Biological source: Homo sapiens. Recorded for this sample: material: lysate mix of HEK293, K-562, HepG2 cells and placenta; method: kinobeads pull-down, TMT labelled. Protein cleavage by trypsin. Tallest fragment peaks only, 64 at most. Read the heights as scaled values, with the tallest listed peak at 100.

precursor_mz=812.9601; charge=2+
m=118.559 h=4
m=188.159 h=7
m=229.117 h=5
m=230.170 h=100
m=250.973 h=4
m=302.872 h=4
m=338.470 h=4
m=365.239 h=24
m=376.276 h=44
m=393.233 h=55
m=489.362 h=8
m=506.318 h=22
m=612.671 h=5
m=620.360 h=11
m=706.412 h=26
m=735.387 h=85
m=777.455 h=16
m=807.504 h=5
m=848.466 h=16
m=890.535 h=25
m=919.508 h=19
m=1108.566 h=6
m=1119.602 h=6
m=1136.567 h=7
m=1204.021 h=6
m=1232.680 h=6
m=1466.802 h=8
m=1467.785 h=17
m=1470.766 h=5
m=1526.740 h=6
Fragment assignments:
229.117	int DL
230.170	cleaved tag
365.239	a1
376.276	y1
393.233	b1
489.362	y2
506.318	b2
620.360	b3
706.412	y4
735.387	b4
777.455	y5
848.466	b5
890.535	y6
919.508	b6
1108.566	a8
1119.602	y8
1136.567	b8
1232.680	y9
Proposed peptides:
1. (+229.16)-YLNDLAGC(+57.02)IK(+229.16), 99%
PTMs: a TMT 6/10/11-plex tag on the N-terminus, carbamidomethylation on C8 and a TMT 6/10/11-plex tag on K10; Calculated mass: 1623.9060 Da; Error: -0.2 ppm; Share of listed intensity explained: 86%; Bond coverage: 8 of 9; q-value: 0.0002; Neutral mass: 1623.906 Da